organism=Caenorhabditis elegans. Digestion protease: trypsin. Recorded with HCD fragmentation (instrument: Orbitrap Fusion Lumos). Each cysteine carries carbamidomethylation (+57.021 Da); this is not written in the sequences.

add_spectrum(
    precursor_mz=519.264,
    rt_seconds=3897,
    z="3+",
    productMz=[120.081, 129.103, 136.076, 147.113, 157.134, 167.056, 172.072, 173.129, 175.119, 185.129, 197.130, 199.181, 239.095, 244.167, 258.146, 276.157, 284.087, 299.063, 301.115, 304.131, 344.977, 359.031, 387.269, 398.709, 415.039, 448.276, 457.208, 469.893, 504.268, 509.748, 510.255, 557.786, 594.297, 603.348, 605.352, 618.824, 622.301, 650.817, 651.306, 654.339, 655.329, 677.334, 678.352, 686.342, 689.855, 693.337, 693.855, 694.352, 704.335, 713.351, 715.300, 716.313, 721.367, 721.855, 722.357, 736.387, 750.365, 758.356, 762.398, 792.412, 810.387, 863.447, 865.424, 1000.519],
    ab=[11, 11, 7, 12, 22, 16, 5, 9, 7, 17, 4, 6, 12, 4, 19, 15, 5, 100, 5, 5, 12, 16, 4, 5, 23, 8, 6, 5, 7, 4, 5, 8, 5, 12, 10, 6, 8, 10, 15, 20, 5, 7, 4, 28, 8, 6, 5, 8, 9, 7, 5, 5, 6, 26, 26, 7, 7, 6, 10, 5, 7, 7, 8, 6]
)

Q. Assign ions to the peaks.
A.
147.113 → y1 +K
276.157 → y2 +E
504.268 → y4 +LD
651.306 → y5 +M[+15.9949]
750.365 → y6 +V
863.447 → y7 +L
1000.519 → y8 +H
557.786 → y9^2 +N
622.301 → y10^2 +E
650.817 → y11^2 +G
686.342 → y12^2 +A
721.855 → y13^2 +A
185.129 → b2 +IA
693.337 → b7
129.103 → y1-H2O
258.146 → y2-H2O
654.339 → y12-CH4SO^2
677.334 → y12-H2O^2
689.855 → y13-CH4SO^2
713.351 → y13-NH3^2
157.134 → a2
301.115 → internal GEN
722.357 → y13^2 13C

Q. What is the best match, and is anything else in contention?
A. IAAGENHLVM[+15.9949]LDEK
Confidence: 99%